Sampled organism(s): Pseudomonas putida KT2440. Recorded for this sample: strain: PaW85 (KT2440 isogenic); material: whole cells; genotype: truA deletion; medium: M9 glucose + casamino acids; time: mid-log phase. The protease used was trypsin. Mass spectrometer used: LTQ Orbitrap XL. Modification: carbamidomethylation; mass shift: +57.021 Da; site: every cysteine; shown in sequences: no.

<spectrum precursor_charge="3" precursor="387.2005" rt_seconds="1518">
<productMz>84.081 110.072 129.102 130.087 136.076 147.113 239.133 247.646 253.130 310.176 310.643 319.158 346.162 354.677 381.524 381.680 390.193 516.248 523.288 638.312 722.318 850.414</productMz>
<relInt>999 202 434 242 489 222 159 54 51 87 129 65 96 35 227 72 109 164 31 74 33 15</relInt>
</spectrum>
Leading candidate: KGQAHDAAAYK [very strong, 99%]
Modified residues: none | Chemical formula: C50H78N16O16 | Calculated monoisotopic mass: 1158.5782 Da | Matched intensity: 94% | Cleavages seen: 7 of 10 | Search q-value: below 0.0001 | Measured neutral mass: 1158.580 Da
Annotated peaks:
84.08,immonium K-NH3
136.08,immonium Y
129.10,y1-H2O
130.09,y1-NH3
381.52,prec-NH3+++
147.11,y1
110.07,immonium H
516.25,y10++
310.64,b6-NH3++
390.19,b8++
346.16,b7-NH3++
310.18,y2
638.31,y6
381.68,b8-NH3++
319.16,b6++
253.13,b5-NH3++
354.68,b7++
523.29,y5
850.41,b9